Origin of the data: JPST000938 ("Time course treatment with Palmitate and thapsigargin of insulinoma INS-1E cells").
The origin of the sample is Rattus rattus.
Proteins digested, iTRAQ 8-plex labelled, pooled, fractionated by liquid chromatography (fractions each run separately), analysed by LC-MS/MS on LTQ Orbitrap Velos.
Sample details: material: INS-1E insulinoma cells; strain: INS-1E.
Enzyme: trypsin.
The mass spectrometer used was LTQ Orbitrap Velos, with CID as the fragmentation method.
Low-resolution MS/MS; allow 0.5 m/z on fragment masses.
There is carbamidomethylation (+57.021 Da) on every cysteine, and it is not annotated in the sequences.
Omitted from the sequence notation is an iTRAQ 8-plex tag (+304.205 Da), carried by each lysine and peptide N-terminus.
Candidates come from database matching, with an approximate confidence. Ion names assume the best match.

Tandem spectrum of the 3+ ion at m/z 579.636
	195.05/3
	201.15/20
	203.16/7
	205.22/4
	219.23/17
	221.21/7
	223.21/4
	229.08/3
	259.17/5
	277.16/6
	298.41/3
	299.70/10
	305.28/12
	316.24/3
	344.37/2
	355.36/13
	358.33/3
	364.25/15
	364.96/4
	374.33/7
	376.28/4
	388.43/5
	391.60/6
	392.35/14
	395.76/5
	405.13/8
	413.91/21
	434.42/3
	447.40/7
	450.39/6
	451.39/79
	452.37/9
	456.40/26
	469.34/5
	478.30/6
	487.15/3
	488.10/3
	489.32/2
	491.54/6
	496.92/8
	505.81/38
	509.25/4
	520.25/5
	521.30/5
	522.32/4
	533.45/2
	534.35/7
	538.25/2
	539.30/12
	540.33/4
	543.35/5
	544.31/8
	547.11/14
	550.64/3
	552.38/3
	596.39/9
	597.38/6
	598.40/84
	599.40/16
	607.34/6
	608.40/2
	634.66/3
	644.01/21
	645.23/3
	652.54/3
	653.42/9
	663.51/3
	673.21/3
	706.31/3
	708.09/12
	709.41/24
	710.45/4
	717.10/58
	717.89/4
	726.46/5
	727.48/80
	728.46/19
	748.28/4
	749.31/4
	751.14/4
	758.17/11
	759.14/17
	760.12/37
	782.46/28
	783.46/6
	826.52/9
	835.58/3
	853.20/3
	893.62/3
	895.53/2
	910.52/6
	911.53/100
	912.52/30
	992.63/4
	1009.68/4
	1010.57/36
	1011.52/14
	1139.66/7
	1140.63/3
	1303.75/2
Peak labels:
299.70	y2^2+
364.25	y3^2+ or a1
392.35	b1
413.91	y4^2+
451.39	y1
452.37	y1 M+1
456.40	b6^2+
478.30	y5^2+
505.81	b7^2+
539.30	b2
540.33	b2 M+1
596.39	b3
598.40	y2
599.40	y2 M+1
644.01	b9^2+
653.42	b4
709.41	y3-18
727.48	y3
728.46	y3 M+1
782.46	b5
783.46	b5 M+1
826.52	y4
911.53	b6
912.52	b6 M+1
1010.57	b7
1011.52	b7 M+1
1139.66	b8
1140.63	b8 M+1
Ranked matches:
1. SFGGEEVEM[Oxidation]K [99%]
PTMs: oxidation on M9
Explained intensity: 61%
Bonds covered: 9 of 9
From protein: Rhophilin-2 (Rhpn2, D4A8N7)
Observed mass: 1735.886 Da
Stretches of unproven order: none